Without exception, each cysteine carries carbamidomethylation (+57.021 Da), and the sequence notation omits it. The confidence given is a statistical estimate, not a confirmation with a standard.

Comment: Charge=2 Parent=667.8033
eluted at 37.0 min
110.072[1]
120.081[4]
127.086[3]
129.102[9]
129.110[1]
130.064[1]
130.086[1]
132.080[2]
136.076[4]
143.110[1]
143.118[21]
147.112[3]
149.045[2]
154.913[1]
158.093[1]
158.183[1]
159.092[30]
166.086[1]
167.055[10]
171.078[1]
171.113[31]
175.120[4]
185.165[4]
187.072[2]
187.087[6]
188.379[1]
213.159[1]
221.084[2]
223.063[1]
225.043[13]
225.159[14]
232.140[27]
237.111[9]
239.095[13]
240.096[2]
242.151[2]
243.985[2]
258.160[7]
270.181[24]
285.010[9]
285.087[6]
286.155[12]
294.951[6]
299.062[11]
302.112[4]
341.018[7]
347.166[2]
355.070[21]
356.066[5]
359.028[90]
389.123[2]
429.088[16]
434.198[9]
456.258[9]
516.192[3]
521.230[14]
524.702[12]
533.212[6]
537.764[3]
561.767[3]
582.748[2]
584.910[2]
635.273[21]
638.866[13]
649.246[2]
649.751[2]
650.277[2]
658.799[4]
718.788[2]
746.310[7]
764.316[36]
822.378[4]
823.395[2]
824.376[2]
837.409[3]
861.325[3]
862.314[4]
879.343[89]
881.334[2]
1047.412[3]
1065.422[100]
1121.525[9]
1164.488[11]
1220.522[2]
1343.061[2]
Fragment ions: 175.120 y1, 232.140 y2, 347.166 y3, 434.198 y4, 521.230 y5, 635.273 y6, 764.316 y7, 879.343 y8, 1065.422 y9, 533.212 y9++, 1164.488 y10, 582.748 y10++, 171.113 b2, 270.181 b3, 456.258 b4, 158.093 y1-NH3, 746.310 y7-H2O, 861.325 y8-H2O, 862.314 y8-NH3, 1047.412 y9-H2O, 524.702 y9-NH3++, 143.118 a2, 658.799 p-H2O++, 185.165 internal-LV-CO, 213.159 internal-LV, 258.160 internal-VW-CO, 286.155 internal-VW, 302.112 internal-WD, 159.092 immonium W
First choice: GLVWDENSSDGR
Match confidence: 99%
Formula: C55H83N17O22
Calculated monoisotopic mass: 1333.5899 Da
Precursor error: +1.6 ppm
Matched intensity: 59%
Bonds covered: 10 of 11
Protein: Dual specificity protein kinase CLK3 (CLK3, P49761)
Protein positions: 411-422
Order taken from the database: G1-L2

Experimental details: Sample species: Homo sapiens. Fragmentation mode: HCD.